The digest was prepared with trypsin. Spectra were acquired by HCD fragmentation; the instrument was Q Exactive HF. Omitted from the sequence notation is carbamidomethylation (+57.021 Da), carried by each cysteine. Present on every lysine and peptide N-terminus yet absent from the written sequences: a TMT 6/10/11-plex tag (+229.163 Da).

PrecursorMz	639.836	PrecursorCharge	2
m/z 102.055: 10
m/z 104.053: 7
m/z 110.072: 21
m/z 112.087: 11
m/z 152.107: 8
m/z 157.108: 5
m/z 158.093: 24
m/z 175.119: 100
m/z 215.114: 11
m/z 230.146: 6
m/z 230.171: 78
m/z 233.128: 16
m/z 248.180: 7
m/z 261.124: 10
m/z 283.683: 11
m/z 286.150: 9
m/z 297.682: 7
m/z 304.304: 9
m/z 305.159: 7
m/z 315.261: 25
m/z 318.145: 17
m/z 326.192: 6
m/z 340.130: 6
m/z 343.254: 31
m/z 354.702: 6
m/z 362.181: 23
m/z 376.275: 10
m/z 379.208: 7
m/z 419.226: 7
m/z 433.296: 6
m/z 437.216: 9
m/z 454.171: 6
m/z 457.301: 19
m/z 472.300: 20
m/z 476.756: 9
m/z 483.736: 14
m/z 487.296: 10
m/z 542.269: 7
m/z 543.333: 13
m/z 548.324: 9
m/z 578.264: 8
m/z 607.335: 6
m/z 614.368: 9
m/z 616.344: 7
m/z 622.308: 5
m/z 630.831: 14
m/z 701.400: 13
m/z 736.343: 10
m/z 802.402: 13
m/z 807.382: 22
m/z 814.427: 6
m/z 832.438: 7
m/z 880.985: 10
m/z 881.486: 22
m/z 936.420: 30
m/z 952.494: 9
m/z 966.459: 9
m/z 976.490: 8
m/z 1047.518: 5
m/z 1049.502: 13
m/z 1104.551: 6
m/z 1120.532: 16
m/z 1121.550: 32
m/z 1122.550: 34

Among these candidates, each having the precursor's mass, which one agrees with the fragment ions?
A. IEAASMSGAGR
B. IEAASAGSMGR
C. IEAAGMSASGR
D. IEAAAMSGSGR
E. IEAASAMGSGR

Selected: A, IEAASMSGAGR. Ion types: b and y; matched: 14 for A, 12 for B, 10 for C, 10 for D and 12 for E.

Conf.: very strong, 99%
Fragment matches: 175.119 is y_1, 230.171 is tag ion, 343.254 is b_1, 936.420 is y_10, 315.261 is a_1, 158.093 is y_1-NH3, 807.382 is y_9, 472.300 is b_2, 630.831 is precursor-H2O²⁺, 701.400 is b_5, 543.333 is b_3, 215.114 is y_2-NH3, 112.087 is imm(R-NH3), 736.343 is y_8, 102.055 is imm(E), 614.368 is b_4, 286.150 is y_3-NH3, 578.264 is y_6, 976.490 is b_8, 104.053 is imm(M), 832.438 is b_6, 814.427 is b_6-H2O, 1104.551 is b_10, 1047.518 is b_9, 157.108 is y_1-H2O